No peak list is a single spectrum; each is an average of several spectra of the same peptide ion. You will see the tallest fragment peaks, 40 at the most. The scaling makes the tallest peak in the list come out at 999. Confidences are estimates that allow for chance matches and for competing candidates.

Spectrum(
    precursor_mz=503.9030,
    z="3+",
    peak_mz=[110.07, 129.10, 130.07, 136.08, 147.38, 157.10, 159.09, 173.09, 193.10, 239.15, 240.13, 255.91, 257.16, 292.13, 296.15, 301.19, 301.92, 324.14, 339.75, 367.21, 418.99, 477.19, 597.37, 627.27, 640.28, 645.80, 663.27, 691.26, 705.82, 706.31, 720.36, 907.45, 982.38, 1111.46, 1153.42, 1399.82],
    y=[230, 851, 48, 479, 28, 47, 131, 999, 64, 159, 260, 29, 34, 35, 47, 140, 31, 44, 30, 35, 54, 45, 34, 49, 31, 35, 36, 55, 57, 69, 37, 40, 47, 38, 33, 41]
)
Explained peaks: {"110.07": "immonium H", "129.10": "a2", "136.08": "immonium Y", "157.10": "b2", "159.09": "immonium W", "173.09": "y2", "257.16": "internal QK", "292.13": "internal YQ", "296.15": "internal HW-CO", "301.19": "y3", "324.14": "internal HW", "705.82": "y11(2+)", "706.31": "y11(2+) M+1", "720.36": "y6"}
First choice: VGYM[+15.9949]HWYQQKPG, 65%; or VGYMHW[+15.9949]YQQKPG, 20%; or VGYMH[+15.9949]WYQQKPG, 10%
Too few site-determining ions to place the modification firmly.

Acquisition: Fragmentation was carried out by HCD.